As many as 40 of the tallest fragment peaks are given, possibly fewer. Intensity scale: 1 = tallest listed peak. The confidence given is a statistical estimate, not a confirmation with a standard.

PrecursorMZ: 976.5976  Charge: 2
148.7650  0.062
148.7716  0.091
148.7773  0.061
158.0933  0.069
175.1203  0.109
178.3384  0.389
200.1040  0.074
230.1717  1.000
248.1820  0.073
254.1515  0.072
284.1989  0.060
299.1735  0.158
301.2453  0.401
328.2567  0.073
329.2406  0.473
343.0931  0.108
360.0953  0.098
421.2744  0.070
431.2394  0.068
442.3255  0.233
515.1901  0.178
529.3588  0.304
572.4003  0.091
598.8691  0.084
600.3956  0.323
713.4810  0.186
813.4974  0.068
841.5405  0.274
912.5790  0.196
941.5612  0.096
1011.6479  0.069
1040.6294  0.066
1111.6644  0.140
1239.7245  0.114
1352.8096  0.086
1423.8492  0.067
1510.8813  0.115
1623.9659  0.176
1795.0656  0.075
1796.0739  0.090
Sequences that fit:
#1 [TMT6plex]-VLSALQAVQGLLVAQGR (almost certain)
Elemental formula: C84[13C]4H155N24[15N]O24
Precursor error: +1.3 ppm
Protein match: Angiotensinogen (AGT, P01019)
Position in protein: 171-187
Taxon: Homo sapiens
Order not fixed by the main ion series: G10-V13, A14-G16
Annotation: 158.0933 y1-NH3 | 175.1203 y1 | 200.1040 internal QA | 230.1717 cleaved tag | 284.1989 internal GLL | 299.1735 internal QAV | 301.2453 a1 | 329.2406 b1 | 431.2394 y4 | 442.3255 b2 | 529.3588 b3 | 572.4003 a4 | 600.3956 b4 | 713.4810 b5 | 813.4974 y8 | 841.5405 b6 | 912.5790 b7 | 941.5612 y9 | 1011.6479 b8 | 1040.6294 y10 | 1111.6644 y11 | 1239.7245 y12 | 1352.8096 y13 | 1423.8492 y14 | 1510.8813 y15 | 1623.9659 y16

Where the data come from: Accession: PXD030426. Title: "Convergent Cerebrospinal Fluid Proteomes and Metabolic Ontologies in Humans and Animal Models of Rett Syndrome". Species in the dataset: Homo sapiens and Rattus norvegicus. Digestion enzyme: trypsin. Instrument: Orbitrap Fusion Lumos; fragmentation: HCD.